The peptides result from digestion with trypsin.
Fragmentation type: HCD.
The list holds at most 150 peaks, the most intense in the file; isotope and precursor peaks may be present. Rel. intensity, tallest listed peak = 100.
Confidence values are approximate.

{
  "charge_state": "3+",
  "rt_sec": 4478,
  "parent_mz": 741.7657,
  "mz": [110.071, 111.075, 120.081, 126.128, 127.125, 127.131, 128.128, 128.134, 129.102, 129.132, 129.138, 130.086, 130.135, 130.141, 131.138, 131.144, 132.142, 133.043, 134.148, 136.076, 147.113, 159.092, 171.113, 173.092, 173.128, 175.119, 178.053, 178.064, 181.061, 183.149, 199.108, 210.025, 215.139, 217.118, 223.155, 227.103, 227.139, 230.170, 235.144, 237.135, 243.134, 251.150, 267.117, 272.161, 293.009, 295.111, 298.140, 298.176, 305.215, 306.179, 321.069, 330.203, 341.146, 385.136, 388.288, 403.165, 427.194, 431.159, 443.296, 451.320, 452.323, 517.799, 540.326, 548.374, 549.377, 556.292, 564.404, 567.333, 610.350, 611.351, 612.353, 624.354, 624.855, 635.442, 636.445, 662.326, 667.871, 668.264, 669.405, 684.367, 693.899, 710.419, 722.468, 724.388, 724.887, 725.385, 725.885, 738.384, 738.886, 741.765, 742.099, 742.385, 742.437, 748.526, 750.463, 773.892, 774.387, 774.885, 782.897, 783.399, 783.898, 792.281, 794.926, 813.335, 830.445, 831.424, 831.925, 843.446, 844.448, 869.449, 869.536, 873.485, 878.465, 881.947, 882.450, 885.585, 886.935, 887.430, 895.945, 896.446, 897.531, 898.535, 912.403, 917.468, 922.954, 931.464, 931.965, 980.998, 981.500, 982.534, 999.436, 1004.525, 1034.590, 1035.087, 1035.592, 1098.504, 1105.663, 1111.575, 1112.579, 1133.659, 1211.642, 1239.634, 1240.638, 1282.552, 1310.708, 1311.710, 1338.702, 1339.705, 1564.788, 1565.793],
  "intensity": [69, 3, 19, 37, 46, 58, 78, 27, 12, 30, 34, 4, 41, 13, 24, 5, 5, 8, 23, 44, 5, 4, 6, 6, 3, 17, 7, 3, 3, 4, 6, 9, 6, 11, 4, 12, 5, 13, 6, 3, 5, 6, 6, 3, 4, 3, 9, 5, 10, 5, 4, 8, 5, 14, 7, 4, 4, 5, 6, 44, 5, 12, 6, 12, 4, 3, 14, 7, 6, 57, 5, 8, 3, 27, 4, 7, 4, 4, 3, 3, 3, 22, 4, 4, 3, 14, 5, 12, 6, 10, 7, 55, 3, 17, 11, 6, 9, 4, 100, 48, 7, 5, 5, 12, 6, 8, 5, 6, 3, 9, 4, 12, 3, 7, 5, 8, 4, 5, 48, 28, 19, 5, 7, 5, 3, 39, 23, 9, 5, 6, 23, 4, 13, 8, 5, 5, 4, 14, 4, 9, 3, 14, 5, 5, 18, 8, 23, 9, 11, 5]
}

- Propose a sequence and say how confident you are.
  1) VADRLEANLEQVHLALK[+304.2071] (0.99)

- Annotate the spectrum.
  tag reporter (128.128); immonium H (110.071); tag reporter (127.131); tag reporter (127.125); y1 (451.320); tag reporter (130.135); tag reporter (126.128); tag reporter (129.138); tag reporter (129.132); y3 (635.442); tag reporter (128.134); tag reporter (131.138); tag reporter (134.148); b12 (1338.702); a12 (1310.708); y4 (748.526); b10 (1111.575); y2 (564.404); b11 (1239.634); tag reporter (130.141); b13++ (738.384); intact tag (305.215); prec+++ (741.765); b12 13C (1339.705); b8 (869.449); y5 (885.585); a12 13C (1311.710); prec+++ 13C (742.099); b9 (982.534); b2 (171.113); b13++ 13C (738.886); b15++ (830.445); y5++ (443.296); b11 13C (1240.638); y1 13C (452.323); b14++ (794.926); tag reporter (132.142); tag reporter (131.144); b10 13C (1112.579); y3 13C (636.445); immonium H 13C (111.075); y9-NH3++ (669.405); a11 (1211.642); b6 (684.367); b10++ (556.292); prec+++ 13C2 (742.437)

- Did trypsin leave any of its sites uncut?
  Number missed: 1, directly after R4.

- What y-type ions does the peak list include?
  y1, y2, y3, y4 and y5.